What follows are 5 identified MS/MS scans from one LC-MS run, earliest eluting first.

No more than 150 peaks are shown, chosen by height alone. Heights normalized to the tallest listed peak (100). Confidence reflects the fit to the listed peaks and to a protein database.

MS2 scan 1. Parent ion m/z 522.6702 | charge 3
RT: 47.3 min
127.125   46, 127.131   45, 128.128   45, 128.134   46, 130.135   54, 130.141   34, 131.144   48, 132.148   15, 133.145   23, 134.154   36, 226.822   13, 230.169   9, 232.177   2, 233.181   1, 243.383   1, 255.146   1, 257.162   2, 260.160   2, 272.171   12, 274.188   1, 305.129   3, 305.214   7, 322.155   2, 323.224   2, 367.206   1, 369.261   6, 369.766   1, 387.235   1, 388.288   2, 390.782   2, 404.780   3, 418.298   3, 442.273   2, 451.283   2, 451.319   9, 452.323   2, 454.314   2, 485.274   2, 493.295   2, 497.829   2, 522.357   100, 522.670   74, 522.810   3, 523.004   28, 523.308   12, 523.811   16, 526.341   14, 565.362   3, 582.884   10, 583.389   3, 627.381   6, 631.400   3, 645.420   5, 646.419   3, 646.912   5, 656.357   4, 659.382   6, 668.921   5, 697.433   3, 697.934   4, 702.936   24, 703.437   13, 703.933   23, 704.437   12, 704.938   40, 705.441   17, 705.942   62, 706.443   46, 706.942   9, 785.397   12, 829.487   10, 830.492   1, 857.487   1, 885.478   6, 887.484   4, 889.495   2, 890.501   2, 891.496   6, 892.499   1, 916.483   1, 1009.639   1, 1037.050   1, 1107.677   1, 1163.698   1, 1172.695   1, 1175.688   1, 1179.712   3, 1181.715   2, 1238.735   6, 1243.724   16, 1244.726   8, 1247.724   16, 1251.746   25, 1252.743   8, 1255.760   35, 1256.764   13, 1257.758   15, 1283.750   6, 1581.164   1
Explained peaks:
- y2, 274.188
- y6, 659.382
- y8, 829.487
- b1 2+, 369.261
- b2 2+, 404.780
- b3 2+, 454.314
- b4 2+, 497.829
- b5 2+, 526.341
- b6 2+, 582.884
- b7 2+, 646.912
- y2-NH3, 257.162
- parent 3+, 522.670
- intact tag, 305.214
- reporter ion, 127.125
- reporter ion, 127.131
- reporter ion, 128.128
- reporter ion, 128.134
- reporter ion, 130.135
- reporter ion, 130.141
- reporter ion, 131.144
- reporter ion, 132.148
- reporter ion, 133.145
- reporter ion, 134.154
- b1 2+ 13C, 369.766
- parent 3+ 13C, 523.004
- b6 2+ 13C, 583.389
- y8 13C, 830.492
Assignment: [TMTpro]-K[TMTpro]AVSGLQVR (0.90)
Error: -1.4 ppm
Share of listed intensity explained: 45%
Cleavages seen: 7 of 8
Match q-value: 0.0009

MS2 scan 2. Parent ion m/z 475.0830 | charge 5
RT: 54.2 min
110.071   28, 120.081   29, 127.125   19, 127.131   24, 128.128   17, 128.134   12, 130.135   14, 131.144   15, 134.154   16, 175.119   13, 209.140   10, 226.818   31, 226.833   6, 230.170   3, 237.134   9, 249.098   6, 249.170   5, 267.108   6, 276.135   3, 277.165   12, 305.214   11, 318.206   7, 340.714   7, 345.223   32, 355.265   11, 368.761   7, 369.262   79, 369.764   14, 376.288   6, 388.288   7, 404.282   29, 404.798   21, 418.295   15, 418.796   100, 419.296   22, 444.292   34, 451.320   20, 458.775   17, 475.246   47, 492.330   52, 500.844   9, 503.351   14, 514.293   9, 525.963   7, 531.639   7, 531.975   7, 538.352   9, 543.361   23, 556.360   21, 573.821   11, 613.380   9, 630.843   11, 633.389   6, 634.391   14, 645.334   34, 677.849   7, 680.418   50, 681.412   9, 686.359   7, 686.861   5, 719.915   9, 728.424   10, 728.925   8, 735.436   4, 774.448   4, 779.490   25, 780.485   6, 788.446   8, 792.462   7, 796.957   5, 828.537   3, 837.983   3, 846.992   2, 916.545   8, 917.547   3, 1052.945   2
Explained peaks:
- y1, 175.119
- y3, 345.223
- y4, 444.292
- y5, 543.361
- y6, 680.418
- y6 2+, 340.714
- y7, 779.490
- y8, 916.545
- y8 2+, 458.775
- y10 2+, 573.821
- y11 2+, 630.843
- b1 2+, 369.262
- b2 2+, 418.796
- b3 2+, 492.330
- b4 2+, 556.360
- b5 2+, 613.380
- b7 2+, 728.424
- b8 2+, 796.957
- b8 3+, 531.639
- y9-H2O 2+, 514.293
- y12-NH3 2+, 686.359
- b7-NH3 2+, 719.915
- b8-NH3 2+, 788.446
- b9-NH3 2+, 837.983
- internal-HV-CO, 209.140
- internal-HV, 237.134
- internal-EH-H2O, 249.098
- internal-EH, 267.108
- internal-FQ, 276.135
- imm(H), 110.071
- imm(F), 120.081
- intact tag, 305.214
- reporter ion, 127.125
- reporter ion, 127.131
- reporter ion, 128.128
- reporter ion, 128.134
- reporter ion, 130.135
- reporter ion, 131.144
- reporter ion, 134.154
- b1 2+ 13C, 369.764
- b2 2+ 13C, 419.296
- b8 3+ 13C, 531.975
- y12-NH3 2+ 13C, 686.861
- b7 2+ 13C, 728.925
- y8 13C, 917.547
Assignment: [TMTpro]-K[TMTpro]VFQNTEHVHVVGLR (0.99)
Error: +0.2 ppm
Share of listed intensity explained: 69%
Cleavages seen: 12 of 14
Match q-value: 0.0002

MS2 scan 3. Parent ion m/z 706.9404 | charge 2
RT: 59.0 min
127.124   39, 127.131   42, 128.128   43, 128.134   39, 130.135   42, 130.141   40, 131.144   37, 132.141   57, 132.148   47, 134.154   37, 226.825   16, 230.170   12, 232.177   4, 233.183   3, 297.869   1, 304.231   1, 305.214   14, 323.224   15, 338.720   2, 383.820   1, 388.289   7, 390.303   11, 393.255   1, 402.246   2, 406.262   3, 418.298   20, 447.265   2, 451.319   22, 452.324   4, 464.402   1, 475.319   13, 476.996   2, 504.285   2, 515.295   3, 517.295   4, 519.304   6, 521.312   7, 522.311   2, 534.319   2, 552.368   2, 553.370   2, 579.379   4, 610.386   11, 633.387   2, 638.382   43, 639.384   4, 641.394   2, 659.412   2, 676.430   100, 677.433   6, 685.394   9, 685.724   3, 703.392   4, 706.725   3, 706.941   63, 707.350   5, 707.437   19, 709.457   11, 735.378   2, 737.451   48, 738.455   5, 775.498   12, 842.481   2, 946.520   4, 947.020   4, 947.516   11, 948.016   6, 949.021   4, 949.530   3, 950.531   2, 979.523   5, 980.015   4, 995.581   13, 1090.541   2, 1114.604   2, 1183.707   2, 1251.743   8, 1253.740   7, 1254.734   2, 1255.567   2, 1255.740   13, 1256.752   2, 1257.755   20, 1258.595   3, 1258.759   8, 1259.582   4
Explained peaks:
- y1, 451.319
- y2, 579.379
- y3, 676.430
- y4, 775.498
- y6, 995.581
- b1, 418.298
- b2, 475.319
- b3, 638.382
- b4, 737.451
- a1, 390.303
- a3, 610.386
- a4, 709.457
- parent 2+, 706.941
- intact tag, 305.214
- reporter ion, 127.124
- reporter ion, 127.131
- reporter ion, 128.128
- reporter ion, 128.134
- reporter ion, 130.135
- reporter ion, 130.141
- reporter ion, 131.144
- reporter ion, 132.141
- reporter ion, 132.148
- reporter ion, 134.154
- y1 13C, 452.324
- b3 13C, 639.384
- y3 13C, 677.433
- parent 2+ 13C, 707.437
- b4 13C, 738.455
Assignment: [TMTpro]-IGYVPQK[TMTpro] (0.98)
Error: -1.5 ppm
Share of listed intensity explained: 77%
Cleavages seen: 6 of 6
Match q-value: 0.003

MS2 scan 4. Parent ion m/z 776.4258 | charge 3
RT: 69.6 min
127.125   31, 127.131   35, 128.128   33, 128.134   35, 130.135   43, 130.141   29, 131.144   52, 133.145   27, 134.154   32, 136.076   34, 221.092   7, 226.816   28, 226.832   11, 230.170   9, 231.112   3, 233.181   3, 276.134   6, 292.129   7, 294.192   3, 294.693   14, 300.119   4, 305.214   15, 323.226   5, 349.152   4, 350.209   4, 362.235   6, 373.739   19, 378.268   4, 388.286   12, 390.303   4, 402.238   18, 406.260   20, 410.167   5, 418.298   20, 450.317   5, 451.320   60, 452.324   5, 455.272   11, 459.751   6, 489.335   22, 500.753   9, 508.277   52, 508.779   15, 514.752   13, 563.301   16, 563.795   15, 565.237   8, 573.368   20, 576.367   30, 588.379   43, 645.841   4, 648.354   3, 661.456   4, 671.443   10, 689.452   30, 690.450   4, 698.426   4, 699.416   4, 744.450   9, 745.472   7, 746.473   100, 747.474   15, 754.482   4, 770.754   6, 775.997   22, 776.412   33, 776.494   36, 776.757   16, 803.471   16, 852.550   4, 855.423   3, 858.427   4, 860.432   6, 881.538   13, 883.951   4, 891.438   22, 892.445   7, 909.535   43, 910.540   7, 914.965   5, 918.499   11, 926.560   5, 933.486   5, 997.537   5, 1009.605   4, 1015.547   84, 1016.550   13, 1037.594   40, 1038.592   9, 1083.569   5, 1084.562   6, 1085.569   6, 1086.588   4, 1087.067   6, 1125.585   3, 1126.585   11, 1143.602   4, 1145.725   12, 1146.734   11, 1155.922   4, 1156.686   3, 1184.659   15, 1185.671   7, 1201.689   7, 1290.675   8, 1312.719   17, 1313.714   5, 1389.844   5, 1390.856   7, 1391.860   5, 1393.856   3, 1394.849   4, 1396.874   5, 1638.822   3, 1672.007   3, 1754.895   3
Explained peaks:
- y1, 451.320
- y2, 588.379
- y2 2+, 294.693
- y4, 803.471
- y4 2+, 402.238
- y5, 918.499
- y5 2+, 459.751
- y6, 1015.547
- y6 2+, 508.277
- y7, 1143.602
- y8, 1290.675
- y8 2+, 645.841
- y11, 1638.822
- b1, 418.298
- b2, 489.335
- b3, 576.367
- b4, 689.452
- b5, 746.473
- b6, 909.535
- b7, 1037.594
- b8, 1184.659
- b9, 1312.719
- y3-H2O, 698.426
- y3-NH3, 699.416
- y3-NH3 2+, 350.209
- y6-H2O, 997.537
- y7-NH3, 1126.585
- y7-H2O 2+, 563.301
- y7-NH3 2+, 563.795
- b4-H2O, 671.443
- a1, 390.303
- a4, 661.456
- a6, 881.538
- a7, 1009.605
- parent-NH3 3+, 770.754
- internal-GY, 221.092
- internal-QF, 276.134
- internal-YQ, 292.129
- internal-PDS, 300.119
- internal-GYQ, 349.152
- internal-PDSQH, 565.237
- imm(Y), 136.076
- intact tag, 305.214
- reporter ion, 127.125
- reporter ion, 127.131
- reporter ion, 128.128
- reporter ion, 128.134
- reporter ion, 130.135
- reporter ion, 130.141
- reporter ion, 131.144
- reporter ion, 133.145
- reporter ion, 134.154
- y1 13C, 452.324
- y6 2+ 13C, 508.779
- b4 13C, 690.450
- b5 13C, 747.474
- b6 13C, 910.540
- y6 13C, 1016.550
- b7 13C, 1038.592
- b8 13C, 1185.671
- b9 13C, 1313.714
Assignment: [TMTpro]-LASLGYQFQPDSQHK[TMTpro] (0.99)
Error: -0.5 ppm
Share of listed intensity explained: 72%
Cleavages seen: 13 of 14
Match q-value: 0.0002

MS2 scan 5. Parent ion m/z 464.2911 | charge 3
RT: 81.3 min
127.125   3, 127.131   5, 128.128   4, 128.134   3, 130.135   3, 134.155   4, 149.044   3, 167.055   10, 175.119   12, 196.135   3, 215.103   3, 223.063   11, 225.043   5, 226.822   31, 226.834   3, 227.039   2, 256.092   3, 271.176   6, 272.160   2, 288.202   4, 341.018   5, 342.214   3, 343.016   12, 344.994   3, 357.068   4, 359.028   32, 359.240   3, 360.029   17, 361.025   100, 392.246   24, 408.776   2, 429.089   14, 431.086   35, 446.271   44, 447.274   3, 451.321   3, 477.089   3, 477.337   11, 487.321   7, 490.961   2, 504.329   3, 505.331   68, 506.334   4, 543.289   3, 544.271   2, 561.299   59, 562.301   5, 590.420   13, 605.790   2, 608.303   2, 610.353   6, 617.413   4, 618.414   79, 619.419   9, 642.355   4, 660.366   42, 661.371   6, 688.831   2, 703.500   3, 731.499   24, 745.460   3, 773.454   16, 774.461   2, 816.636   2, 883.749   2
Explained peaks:
- y1, 175.119
- y2, 288.202
- y3, 359.240
- y4, 446.271
- y5, 561.299
- y6, 660.366
- y7, 773.454
- b1, 392.246
- b2, 505.331
- b3, 618.414
- b4, 731.499
- y2-NH3, 271.176
- y3-NH3, 342.214
- y5-H2O, 543.289
- y5-NH3, 544.271
- y6-H2O, 642.355
- b2-H2O, 487.321
- a2, 477.337
- a3, 590.420
- a4, 703.500
- internal-VD, 215.103
- internal-SAL, 272.160
- reporter ion, 127.125
- reporter ion, 127.131
- reporter ion, 128.128
- reporter ion, 128.134
- reporter ion, 130.135
- reporter ion, 134.155
- y4 13C, 447.274
- b2 13C, 506.334
- y5 13C, 562.301
- b3 13C, 619.419
- y6 13C, 661.371
- y7 13C, 774.461
Assignment: [TMTpro]-SLLLVDSALR (0.99)
Error: -0.1 ppm
Share of listed intensity explained: 60%
Cleavages seen: 9 of 9
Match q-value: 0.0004

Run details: Enzymatic digestion was performed using trypsin. Instrument: Orbitrap Fusion Lumos.